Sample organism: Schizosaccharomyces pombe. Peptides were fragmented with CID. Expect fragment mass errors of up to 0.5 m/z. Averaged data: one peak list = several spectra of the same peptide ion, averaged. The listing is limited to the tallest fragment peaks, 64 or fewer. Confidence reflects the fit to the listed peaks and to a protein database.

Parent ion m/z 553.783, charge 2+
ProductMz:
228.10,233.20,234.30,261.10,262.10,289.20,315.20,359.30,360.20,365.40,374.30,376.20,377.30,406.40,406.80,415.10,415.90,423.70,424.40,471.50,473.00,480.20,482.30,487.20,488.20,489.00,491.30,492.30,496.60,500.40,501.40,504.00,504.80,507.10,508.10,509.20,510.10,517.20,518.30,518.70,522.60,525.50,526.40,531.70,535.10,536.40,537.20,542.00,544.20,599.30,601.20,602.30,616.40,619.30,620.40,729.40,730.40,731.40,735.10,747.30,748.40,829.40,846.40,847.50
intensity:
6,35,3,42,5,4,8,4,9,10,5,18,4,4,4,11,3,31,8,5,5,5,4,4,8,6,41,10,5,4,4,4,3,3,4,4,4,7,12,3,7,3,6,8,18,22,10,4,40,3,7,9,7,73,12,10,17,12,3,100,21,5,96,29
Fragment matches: a2 233.20 | b2 261.10 | y2 289.20 | b3 360.20 | y6-H2O++ 365.40 | y3 376.20 | y3 iso1 377.30 | y7++ 423.70 | b4 488.20 | y4 491.30 | y4 iso1 492.30 | b5-NH3 599.30 | y5-H2O 601.20 | y5-NH3 602.30 | b5 616.40 | y5 619.30 | y5 iso1 620.40 | y6-H2O 729.40 | y6-NH3 730.40 | b6 731.40 | y6 747.30 | y6 iso1 748.40 | y7-NH3 829.40 | y7 846.40 | y7 iso1 847.50
Ranking: {"FLVQQDSNR": "99%"}
Share of listed intensity explained: 69%; Protein match: Nucleoporin nup184 (nup184, Q9P7M8); Position in protein: 806-814; Species: Schizosaccharomyces pombe; Residues the ladder does not order: F1-L2, N8-R9